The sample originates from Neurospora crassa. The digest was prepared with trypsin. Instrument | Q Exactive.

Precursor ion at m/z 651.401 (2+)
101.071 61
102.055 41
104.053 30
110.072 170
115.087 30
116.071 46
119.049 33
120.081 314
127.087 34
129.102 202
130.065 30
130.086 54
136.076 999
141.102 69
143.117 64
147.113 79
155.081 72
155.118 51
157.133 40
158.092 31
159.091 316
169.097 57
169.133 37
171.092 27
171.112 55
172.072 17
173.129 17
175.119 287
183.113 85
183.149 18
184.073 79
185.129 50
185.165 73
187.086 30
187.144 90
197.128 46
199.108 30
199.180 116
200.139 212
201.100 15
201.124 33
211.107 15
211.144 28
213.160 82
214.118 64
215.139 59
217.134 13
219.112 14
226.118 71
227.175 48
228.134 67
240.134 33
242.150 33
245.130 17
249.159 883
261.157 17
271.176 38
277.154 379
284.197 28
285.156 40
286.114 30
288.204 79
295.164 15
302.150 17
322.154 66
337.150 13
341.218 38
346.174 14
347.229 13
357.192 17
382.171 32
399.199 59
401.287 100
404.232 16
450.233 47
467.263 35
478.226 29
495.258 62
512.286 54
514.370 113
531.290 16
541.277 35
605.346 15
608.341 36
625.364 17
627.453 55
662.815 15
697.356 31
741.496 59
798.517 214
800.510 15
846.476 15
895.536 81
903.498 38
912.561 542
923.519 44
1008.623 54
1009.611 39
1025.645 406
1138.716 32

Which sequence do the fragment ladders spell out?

Precursor m/z 651.401, charge 2+, neutral mass 1300.787 Da.

Reading the y ions from the C-terminus, with water plus a proton (19.018) as the start:
y1 175.119: +156.101 = R
y2 288.204: +113.085 = L/I
y3 401.287: +113.083 = L/I
y4 514.370: +113.083 = L/I
y5 627.453: +113.083 = L/I
y6 741.496: +114.043 = N
y7 798.517: +57.021 = G
y8 912.561: +114.044 = N
y9 1025.645: +113.084 = L/I
From the end of the y ladder to the whole peptide (MH+): 276.15 = a gap consistent with L/I + Y

That gives <gap 276.15>LNGNLLLLR; these steps do not settle the rest. L stands for leucine or isoleucine, which have the same mass.

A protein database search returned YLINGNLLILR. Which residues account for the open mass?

276.15 = YL (calculated 276.147)
Whole peptide: calculated 1300.787 Da, measured 1300.787.

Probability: 99%
Matched peaks:
Y immonium: 136.076
y1-NH3: 158.092
internal NG: 172.072
y1: 175.119
internal LI-CO: 199.180
internal IN-CO: 200.139
internal LI: 227.175
internal IN: 228.134
a2: 249.159
y2-NH3: 271.176
b2: 277.154
internal ING: 285.156
internal NGN: 286.114
y2: 288.204
internal LIN: 341.218
internal INGN: 399.199
y3: 401.287
y4: 514.370
y5: 627.453
y6: 741.496
y7: 798.517
y8-NH3: 895.536
y8: 912.561
y9-NH3: 1008.623
y9: 1025.645